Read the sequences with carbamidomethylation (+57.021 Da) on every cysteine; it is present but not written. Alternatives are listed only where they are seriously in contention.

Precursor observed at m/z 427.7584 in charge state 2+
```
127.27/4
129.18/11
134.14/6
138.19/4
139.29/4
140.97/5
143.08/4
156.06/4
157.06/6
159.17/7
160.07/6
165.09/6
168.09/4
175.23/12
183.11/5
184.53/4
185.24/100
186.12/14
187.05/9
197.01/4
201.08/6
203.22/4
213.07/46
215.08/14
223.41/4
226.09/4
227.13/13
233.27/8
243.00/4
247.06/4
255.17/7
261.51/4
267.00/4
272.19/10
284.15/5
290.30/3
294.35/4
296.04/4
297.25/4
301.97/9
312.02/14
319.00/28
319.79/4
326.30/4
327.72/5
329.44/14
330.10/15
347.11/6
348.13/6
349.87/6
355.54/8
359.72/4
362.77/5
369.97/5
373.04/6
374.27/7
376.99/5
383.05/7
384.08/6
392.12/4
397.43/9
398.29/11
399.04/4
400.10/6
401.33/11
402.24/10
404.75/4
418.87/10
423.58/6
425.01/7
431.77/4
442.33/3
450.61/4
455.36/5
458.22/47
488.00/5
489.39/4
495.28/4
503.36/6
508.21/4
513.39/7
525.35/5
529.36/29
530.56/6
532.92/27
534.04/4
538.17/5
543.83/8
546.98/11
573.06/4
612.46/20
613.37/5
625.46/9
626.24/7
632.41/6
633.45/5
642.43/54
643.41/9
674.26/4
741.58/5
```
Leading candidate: LVLAGPER
Est. probability: 0.99
Chemical formula: C38H67N11O11; Precursor error: +0.1 ppm; Explained intensity: 37%; Bond coverage: 6 of 7; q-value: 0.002; Neutral mass: 853.502 Da
Annotated peaks: 175.23 y1; 185.24 a2; 213.07 b2; 326.30 b3; 397.43 b4; 401.33 y3; 418.87 prec-H2O++; 458.22 y4; 529.36 y5; 530.56 y5 iso1; 642.43 y6; 643.41 y6 iso1; 741.58 y7

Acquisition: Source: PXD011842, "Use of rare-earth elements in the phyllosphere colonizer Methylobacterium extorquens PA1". Taxon: Methylorubrum extorquens PA1. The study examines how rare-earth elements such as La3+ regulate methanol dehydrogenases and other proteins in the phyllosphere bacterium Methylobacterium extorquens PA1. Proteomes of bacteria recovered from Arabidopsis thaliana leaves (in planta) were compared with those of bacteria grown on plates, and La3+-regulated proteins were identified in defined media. The digestion used trypsin. The fragmentation method was HCD, and the measurements were made on Orbitrap Fusion. Fragment masses are of low resolution, good to about 0.5 m/z.